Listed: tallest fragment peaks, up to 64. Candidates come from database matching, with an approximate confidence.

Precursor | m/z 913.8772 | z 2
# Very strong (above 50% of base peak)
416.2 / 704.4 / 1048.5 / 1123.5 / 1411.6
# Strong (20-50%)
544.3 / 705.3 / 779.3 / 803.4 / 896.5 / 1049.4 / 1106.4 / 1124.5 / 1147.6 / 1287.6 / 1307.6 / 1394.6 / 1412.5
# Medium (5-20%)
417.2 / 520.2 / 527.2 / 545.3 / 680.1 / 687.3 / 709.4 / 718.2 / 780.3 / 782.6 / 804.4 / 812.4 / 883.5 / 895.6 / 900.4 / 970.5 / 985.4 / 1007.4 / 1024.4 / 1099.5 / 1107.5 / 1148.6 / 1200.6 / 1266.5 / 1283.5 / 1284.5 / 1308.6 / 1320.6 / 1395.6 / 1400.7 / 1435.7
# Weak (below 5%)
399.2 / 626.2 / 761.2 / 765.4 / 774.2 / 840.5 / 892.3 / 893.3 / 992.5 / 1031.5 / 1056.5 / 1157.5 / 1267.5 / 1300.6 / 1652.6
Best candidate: MMEQC(+57.02)VMNVC(+57.02)QPGSR
Conf.: very high
Modifications: carbamidomethylation on C5 and carbamidomethylation on C10
Precursor error: -0.2 ppm
Bond coverage: 9 of 14
Source protein: fructose-bisphosphatase (CHLRE_12g510650v5, A8IKQ0)
Residues: 224-238
Neutral mass: 1825.740 Da
Stretches of unproven order: M1-E3, M7-N8, P12-S14
Peak labels:
704.4,y6
416.2,y4
1411.6,b11
1048.5,y9
1123.5,b9
1412.5,b11 iso1
544.3,y5
803.4,y7
1106.4,b9-NH3
1307.6,y11
1049.4,y9 iso1
1147.6,y10
1394.6,b11-NH3
779.3,b6
705.3,y6 iso1
1124.5,b9 iso1
1283.5,b10
1266.5,b10-NH3
1148.6,y10 iso1
1107.5,b9-NH3 iso1
1284.5,b10 iso1
1395.6,b11-NH3 iso1
1024.4,b8
417.2,y4 iso1
1308.6,y11 iso1
1007.4,b8-NH3
709.4,y12-H2O 2+
900.4,y8-NH3
804.4,y7 iso1
680.1,b5
527.2,y5-NH3
687.3,y6-NH3
545.3,y5 iso1
780.3,b6 iso1
520.2,b4
1435.7,y12
399.2,y4-NH3
1652.6,b14
761.2,b6-H2O
892.3,b7-H2O
1031.5,y9-NH3
1267.5,b10-NH3 iso1

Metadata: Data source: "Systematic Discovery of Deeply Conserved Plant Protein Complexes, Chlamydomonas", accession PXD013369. Biological source: Chlamydomonas reinhardtii. Conditions of this sample: run type: fraction series; material: whole cells; fraction: 50. The peptides result from digestion with trypsin. Peptide fragmentation: CID. MS2 resolution: low (0.5 m/z tolerance).